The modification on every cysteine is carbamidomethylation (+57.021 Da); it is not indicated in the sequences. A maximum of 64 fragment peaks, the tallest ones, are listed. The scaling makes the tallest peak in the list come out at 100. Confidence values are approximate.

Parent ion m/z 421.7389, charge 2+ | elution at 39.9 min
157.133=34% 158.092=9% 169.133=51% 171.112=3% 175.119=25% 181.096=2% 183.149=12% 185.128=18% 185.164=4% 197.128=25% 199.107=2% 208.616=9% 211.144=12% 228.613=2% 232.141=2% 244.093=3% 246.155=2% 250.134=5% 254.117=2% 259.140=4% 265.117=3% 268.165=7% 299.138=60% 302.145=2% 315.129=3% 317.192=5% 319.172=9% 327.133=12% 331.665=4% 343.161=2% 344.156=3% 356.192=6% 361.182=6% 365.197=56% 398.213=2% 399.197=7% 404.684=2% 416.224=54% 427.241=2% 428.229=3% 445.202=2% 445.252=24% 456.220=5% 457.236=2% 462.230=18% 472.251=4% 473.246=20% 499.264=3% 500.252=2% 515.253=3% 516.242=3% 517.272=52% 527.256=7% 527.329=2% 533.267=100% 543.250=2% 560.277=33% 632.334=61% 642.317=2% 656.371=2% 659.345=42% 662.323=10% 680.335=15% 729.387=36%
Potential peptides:
  IPVATGER - high, 99%
Precursor mass error: -3.0 ppm | Explained intensity: 39% | Protein: Mandelate racemase/muconate lactonizing enzyme family protein (SPOA0428, Q5LKF3) | Residues: 254-261
Peak labels:
158.092  y1-NH3+
175.119  y1+
183.149  a2+
211.144  b2+
268.165  PVA internal
344.156  y3-NH3+
356.192  y7-H2O++
361.182  y3+
365.197  y7++
445.202  y4-NH3+
462.230  y4+
515.253  y5-H2O+
516.242  y5-NH3+
533.267  y5+
632.334  y6+
729.387  y7+
Probably mixed in: YYTPSGR/2 at m/z 422.20, with y2+ 232.141, y3+ 319.172, b2+ 327.133, y4+ 416.224, y5+ 517.272, y6+ 680.335

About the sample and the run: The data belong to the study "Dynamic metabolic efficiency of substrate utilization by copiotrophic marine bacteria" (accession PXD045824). Species listed for the study: Alteromonas macleodii and Ruegeria pomeroyi DSS-3. Recorded for this sample: strain: DSS-3; material: cells; medium: acetate. Proteins were proteolysed with trypsin. Acquisition was done on Orbitrap Fusion.